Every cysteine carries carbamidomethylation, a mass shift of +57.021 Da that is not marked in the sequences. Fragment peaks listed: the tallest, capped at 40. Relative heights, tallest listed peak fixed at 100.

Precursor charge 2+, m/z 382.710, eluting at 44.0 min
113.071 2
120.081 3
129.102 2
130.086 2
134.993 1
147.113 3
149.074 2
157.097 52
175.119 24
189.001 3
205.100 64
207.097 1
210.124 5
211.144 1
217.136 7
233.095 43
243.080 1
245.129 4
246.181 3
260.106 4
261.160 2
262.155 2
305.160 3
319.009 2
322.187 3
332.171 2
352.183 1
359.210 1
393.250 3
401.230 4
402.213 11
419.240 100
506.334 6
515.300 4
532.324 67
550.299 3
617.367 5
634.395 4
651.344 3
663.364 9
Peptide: TMIPFR
Probability: 0.99
PTMs: none | Bonds covered: 5 of 5 | Protein: ATP-binding cassette sub-family C member 11 (ABCC11, Q96J66) | Precursor neutral mass: 763.405 Da | Order not shown by the fragments: none
Annotated peaks:
113.071 2 ?
120.081 3 imm(F)
129.102 2 ?
130.086 2 ?
134.993 1 ?
147.113 3 ?
149.074 2 ?
157.097 52 ?
175.119 24 y1
189.001 3 ?
205.100 64 a2
207.097 1 ?
210.124 5 ?
211.144 1 int. IP
217.136 7 int. PF-CO
233.095 43 b2
243.080 1 ?
245.129 4 int. PF
246.181 3 ?
260.106 4 ?
261.160 2 ?
262.155 2 ?
305.160 3 y2-NH3
319.009 2 ?
322.187 3 y2
332.171 2 ?
352.183 1 ?
359.210 1 ?
393.250 3 ?
401.230 4 y3-H2O
402.213 11 y3-NH3
419.240 100 y3
506.334 6 ?
515.300 4 y4-NH3
532.324 67 y4
550.299 3 ?
617.367 5 ?
634.395 4 ?
651.344 3 ?
663.364 9 y5

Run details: Organism: Homo sapiens. Protein cleavage by trypsin. The spectra were recorded with HCD fragmentation.